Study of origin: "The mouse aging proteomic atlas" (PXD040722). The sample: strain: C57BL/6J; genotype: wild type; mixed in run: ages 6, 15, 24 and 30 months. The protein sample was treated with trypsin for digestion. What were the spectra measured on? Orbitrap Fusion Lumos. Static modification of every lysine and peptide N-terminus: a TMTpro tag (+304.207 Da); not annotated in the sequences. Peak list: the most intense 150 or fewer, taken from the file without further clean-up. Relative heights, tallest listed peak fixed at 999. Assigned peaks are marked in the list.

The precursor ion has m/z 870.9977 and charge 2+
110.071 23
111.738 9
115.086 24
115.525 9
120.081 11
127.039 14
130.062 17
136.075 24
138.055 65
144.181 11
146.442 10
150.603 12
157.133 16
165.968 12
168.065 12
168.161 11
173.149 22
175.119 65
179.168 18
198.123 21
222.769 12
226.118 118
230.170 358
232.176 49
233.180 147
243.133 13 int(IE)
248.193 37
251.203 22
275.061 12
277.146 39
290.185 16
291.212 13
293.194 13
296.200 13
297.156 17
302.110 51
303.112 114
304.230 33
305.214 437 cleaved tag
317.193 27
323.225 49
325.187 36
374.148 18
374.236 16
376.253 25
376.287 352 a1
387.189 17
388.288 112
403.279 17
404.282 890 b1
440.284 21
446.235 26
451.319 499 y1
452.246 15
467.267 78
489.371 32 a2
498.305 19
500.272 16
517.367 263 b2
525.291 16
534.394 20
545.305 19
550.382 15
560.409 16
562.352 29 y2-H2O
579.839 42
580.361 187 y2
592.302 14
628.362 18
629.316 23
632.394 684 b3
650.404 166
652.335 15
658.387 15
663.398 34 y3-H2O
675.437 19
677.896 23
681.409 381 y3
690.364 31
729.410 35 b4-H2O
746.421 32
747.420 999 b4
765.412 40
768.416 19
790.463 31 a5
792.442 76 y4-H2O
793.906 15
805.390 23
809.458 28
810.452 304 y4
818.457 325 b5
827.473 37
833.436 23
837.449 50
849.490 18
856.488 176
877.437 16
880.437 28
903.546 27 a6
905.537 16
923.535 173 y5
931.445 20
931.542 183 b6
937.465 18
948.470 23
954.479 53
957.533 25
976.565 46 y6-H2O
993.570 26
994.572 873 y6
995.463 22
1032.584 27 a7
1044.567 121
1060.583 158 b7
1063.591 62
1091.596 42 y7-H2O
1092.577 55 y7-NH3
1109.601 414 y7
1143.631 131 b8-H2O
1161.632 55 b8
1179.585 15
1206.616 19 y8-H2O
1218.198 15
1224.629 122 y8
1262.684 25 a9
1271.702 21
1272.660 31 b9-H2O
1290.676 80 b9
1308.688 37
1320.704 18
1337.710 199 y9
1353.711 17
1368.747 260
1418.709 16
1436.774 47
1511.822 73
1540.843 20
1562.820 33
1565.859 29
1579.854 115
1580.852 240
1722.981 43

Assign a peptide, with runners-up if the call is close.
1. VLDN[Deamidated]AIETEK, 99%

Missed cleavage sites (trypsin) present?
None were missed.

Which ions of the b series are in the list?
b1, b2, b3, b4, b5, b6, b7, b8 and b9.

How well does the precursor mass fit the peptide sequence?
The theoretical m/z is 870.9974, which gives an error of +0.4 ppm.

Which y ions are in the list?
y1, y2, y3, y4, y5, y6, y7, y8 and y9.